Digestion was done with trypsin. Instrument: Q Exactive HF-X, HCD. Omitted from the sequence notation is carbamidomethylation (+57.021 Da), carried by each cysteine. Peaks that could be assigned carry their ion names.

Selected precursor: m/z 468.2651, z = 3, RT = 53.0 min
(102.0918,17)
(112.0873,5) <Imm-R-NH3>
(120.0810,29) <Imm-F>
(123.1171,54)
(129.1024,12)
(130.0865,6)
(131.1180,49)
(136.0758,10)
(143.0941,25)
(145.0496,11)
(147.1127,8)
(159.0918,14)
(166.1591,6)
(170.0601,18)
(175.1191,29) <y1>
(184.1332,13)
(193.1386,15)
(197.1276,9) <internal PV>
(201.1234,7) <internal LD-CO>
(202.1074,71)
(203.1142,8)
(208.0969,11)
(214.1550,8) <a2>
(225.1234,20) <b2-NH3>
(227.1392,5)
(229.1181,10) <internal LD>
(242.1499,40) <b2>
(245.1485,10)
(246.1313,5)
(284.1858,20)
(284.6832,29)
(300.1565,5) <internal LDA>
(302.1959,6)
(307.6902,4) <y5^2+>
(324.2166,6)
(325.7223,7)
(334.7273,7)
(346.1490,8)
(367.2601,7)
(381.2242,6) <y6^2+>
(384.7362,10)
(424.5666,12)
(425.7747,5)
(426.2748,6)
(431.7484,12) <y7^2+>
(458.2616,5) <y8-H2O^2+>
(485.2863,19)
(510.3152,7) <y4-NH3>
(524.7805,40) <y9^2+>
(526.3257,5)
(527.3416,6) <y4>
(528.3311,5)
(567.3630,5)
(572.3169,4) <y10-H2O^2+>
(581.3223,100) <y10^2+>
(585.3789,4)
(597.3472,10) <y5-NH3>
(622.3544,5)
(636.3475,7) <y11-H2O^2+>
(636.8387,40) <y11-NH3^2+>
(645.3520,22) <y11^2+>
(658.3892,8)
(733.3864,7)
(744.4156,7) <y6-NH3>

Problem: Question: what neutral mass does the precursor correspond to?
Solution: From (m/z − 1.00728) × 3 we get 1401.773 Da.

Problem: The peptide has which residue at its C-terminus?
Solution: Arginine [R].

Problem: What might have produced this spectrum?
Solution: LQLDATFSPVRR
Conf.: confident, 99%

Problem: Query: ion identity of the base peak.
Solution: The signal at m/z 581.3223 corresponds to y10^2+, namely the last 10 residues (LDATFSPVRR), charge 2+.

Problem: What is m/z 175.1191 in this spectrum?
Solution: The peak at m/z 175.1191 comes from y1, that is, the last residue (R), charge 1+.

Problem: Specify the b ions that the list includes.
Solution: b2.